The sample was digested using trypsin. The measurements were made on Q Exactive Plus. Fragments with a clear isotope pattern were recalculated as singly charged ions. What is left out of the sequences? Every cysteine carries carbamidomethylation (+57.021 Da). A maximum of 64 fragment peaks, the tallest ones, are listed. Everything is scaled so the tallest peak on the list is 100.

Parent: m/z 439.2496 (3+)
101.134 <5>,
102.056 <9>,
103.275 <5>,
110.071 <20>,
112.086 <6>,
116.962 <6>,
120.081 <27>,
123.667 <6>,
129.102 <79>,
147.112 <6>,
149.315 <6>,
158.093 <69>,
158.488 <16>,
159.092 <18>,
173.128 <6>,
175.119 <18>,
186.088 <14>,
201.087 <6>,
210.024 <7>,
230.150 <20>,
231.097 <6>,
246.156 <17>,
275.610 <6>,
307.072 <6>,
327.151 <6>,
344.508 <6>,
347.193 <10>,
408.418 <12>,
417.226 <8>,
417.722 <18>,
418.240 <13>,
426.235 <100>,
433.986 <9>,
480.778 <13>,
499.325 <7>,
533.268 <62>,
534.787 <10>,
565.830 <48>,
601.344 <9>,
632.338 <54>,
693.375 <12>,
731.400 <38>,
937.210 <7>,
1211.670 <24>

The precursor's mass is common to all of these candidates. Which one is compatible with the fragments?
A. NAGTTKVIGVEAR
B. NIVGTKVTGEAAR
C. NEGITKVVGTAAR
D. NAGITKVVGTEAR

Pick D, NAGITKVVGTEAR.

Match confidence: almost certain
Interpreted peaks:
- 175.119: y1
- 246.156: y2
- 533.268: y5
- 632.338: y6
- 731.400: y7
- 480.778: y9 2+
- 565.830: y11 2+
- 601.344: y12 2+
- 186.088: b2
- 158.093: a2
- 201.087: EA internal
- 230.150: TK internal
- 231.097: TE internal
- 102.056: imm(E)
- 112.086: imm(R-NH3)